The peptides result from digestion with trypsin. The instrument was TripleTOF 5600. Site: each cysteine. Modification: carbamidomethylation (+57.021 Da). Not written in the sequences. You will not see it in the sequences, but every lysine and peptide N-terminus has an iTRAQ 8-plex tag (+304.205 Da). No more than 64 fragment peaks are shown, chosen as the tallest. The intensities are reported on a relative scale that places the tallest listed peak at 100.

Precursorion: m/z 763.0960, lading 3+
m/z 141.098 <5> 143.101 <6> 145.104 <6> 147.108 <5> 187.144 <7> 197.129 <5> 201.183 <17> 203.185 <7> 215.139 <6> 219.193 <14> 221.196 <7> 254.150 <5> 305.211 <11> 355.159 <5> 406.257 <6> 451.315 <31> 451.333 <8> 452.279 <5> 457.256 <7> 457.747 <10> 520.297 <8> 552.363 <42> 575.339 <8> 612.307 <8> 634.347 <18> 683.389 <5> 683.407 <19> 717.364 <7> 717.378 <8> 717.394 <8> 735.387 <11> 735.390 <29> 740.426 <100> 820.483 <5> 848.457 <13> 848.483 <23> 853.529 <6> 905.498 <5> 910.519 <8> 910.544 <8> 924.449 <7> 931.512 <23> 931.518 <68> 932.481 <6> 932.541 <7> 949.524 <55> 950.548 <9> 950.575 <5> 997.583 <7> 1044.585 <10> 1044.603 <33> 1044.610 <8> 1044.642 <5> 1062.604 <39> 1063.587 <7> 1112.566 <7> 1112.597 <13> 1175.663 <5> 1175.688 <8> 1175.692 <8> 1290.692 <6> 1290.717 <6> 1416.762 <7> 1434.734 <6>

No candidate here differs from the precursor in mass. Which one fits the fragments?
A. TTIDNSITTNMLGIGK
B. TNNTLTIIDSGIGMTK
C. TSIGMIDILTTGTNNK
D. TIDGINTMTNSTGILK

Choose B, TNNTLTIIDSGIGMTK.

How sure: 99%
Ion assignments:
740.426,y4
931.518,b6-H2O
949.524,b6
552.363,y2
1062.604,b7
1044.603,b7-H2O
451.315,y1
735.390,b4
848.483,b5
683.407,y3
634.347,b3
1112.597,y8
305.211,tag ion
1175.692,b8
910.544,y6
520.297,b2
717.378,b4-H2O
1416.762,b11-H2O
187.144,int. TL-CO
997.583,y7
406.257,b1
215.139,int. TL
932.481,b6-NH3
1290.717,b9
197.129,int. TL-H2O
820.483,a5